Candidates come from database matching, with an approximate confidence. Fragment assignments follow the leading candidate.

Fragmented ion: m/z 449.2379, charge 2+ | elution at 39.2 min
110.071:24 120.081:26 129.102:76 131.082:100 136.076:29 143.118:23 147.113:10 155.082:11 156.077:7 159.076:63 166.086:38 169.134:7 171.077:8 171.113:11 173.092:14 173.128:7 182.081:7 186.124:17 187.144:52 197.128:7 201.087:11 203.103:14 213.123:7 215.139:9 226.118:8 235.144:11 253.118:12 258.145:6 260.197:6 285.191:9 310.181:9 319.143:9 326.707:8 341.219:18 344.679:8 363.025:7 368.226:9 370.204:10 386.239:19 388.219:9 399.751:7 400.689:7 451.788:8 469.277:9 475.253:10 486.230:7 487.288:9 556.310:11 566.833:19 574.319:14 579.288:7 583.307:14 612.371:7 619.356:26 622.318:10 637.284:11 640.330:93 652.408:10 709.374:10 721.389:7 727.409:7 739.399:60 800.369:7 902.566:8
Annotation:
a2 131.082
y6 640.330
b2 159.076
y7 739.399
y1 166.086
F immonium 120.081
VGKT internal 386.239
y5 583.307
y2 253.118
y7 2+ 370.204
y6-H2O 622.318
VGK internal 285.191
GKTT internal 388.219
y7-H2O 721.389
b3 258.145
Interpretation: SAVGKTTSF
How sure: confident
Other candidates: -
PTMs: none
Calculated mass: 896.4603 Da
Mass error: +1.0 ppm
Source protein: Mucin-20 (MUC20, Q8N307)

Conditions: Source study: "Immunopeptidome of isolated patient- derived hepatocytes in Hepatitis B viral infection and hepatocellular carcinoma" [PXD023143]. The sample is from Homo sapiens. Experimental condition: extract: HLA-I bound peptides (immunoprecipitation). The peptides under study were measured in the absence of a protease digestion step. Recorded with HCD fragmentation (instrument: Orbitrap Fusion Lumos).